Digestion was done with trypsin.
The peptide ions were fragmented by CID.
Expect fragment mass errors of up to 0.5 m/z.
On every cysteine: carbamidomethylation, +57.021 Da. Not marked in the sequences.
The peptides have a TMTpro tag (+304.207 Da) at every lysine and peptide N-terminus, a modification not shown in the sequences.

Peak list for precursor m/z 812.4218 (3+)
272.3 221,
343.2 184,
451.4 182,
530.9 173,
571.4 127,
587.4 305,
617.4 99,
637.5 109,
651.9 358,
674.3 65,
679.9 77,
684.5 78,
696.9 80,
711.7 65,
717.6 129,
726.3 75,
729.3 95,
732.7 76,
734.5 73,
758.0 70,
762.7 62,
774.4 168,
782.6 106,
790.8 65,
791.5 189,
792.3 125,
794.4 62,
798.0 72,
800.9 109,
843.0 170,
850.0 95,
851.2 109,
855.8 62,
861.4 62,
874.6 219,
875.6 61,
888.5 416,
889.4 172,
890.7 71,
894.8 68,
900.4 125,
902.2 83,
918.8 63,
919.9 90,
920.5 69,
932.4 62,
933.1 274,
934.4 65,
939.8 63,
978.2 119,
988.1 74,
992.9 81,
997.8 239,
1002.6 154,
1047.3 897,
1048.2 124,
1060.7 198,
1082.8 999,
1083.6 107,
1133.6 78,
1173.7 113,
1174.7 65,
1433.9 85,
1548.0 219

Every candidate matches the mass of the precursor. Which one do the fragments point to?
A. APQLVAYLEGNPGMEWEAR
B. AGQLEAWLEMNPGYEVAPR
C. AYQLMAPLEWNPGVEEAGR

AGQLEAWLEMNPGYEVAPR, listed as B. Matched b and y ions by option: 2 for A, 14 for B and 2 for C.

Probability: 99%
Peaks accounted for: 272.3 (y(2)), 343.2 (y(3)), 571.4 (y(5)), 734.5 (y(6)), 791.5 (y(7)), 888.5 (y(8)), 1002.6 (y(9)), 1133.6 (y(10)), 874.6 (b(6)), 1060.7 (b(7)), 530.9 (b(7)++), 1173.7 (b(8)), 587.4 (b(8)++), 651.9 (b(9)++), 1433.9 (b(10)), 717.6 (b(10)++), 1548.0 (b(11)), 933.1 (b(14)++), 997.8 (b(15)++), 1047.3 (b(16)++), 1082.8 (b(17)++), 774.4 (b(11)++ or y(7)-NH3), 792.3 (y(7) isotope), 875.6 (b(6) isotope), 889.4 (y(8) isotope), 1174.7 (b(8) isotope)